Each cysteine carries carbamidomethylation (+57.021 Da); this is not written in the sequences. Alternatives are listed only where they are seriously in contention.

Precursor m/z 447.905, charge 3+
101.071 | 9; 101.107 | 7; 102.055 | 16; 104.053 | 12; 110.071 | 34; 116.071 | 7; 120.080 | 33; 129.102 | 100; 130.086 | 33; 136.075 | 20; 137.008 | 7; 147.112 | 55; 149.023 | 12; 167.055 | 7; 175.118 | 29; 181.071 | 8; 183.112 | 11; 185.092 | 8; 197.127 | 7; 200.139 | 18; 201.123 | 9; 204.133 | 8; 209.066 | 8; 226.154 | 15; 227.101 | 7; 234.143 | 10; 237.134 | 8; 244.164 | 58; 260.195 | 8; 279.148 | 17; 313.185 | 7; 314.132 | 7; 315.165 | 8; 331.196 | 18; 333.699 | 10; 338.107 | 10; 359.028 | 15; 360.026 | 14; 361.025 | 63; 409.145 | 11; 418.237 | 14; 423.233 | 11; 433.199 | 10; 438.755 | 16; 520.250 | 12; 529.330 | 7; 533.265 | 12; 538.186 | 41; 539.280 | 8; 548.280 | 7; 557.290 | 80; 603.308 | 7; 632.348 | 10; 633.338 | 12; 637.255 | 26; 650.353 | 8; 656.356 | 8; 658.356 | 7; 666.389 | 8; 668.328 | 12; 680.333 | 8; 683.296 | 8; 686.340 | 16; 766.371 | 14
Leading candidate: AKDQGSVVPESPK
Probability: 99%
Mods: none | Formula: C57H96N16O21 | Bond coverage: 7 of 12 | Measured neutral mass: 1340.693 Da
Annotated peaks: 129.102 y1-H2O; 557.290 y5; 244.164 y2; 147.112 y1; 130.086 y1-NH3; 331.196 y3; 200.139 b2; 279.148 y5++; 686.340 b7; 102.055 imm(E); 226.154 y2-H2O; 668.328 b7-H2O; 183.112 b2-NH3; 101.071 imm(Q); 656.356 y6; 539.280 y5-H2O; 315.165 b3; 313.185 y3-H2O; 314.132 int PES; 101.107 imm(K)

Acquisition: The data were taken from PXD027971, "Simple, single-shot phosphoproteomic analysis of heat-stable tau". Organisms in this study: Macaca mulatta and Rattus norvegicus. Experimental condition: material: dorsolateral prefrontal cortex; time: 15.5 years of age; age group: young; extract: heat-stable fraction, total lysate (unenriched). Protein cleavage by trypsin. The data come from Q Exactive.